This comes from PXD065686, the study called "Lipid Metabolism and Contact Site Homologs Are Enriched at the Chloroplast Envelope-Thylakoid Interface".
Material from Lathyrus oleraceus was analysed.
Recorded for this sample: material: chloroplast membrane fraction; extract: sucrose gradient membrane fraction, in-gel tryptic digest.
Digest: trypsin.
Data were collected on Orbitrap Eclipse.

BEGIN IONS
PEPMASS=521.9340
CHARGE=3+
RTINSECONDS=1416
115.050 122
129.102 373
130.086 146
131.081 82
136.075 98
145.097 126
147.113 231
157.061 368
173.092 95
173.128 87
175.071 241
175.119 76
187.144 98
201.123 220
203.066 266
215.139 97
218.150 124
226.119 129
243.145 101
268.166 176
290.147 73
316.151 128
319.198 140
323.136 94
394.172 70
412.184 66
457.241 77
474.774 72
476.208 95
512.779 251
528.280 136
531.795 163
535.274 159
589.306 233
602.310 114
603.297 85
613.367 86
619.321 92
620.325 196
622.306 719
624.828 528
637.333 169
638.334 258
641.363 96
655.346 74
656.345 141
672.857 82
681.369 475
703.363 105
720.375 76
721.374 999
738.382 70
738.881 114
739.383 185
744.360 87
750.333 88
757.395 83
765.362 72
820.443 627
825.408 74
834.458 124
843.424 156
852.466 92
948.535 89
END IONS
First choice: SDLADNKVVSSETAK, 99%
Chemical formula: C64H110N18O27 | Calculated monoisotopic mass: 1562.7788 Da | Error: +0.9 ppm | Cleavages seen: 13 of 14 | Neutral mass: 1562.780 Da | Residues whose order the peaks leave open: S11-E12
Annotated peaks: y7 721.374, y6 622.306, y8 820.443, y12²⁺ 624.828, y13²⁺ 681.369, y1-H2O 129.102, b2 203.066, a2 175.071, y11²⁺ 589.306, y1 147.113, y2-NH3 201.123, y14²⁺+i 739.383, y10²⁺ 531.795, y5 535.274, b8 843.424, y1-NH3 130.086, y3 319.198, b3 316.151, int(TA-CO) 145.097, y2 218.150, y14²⁺ 738.881, y7-H2O 703.363, int(NK) 243.145, int(TA) 173.092, y9 948.535, b7 744.360, y13-NH3²⁺ 672.857, int(DNKV) 457.241, b8-H2O 825.408, y9²⁺ 474.774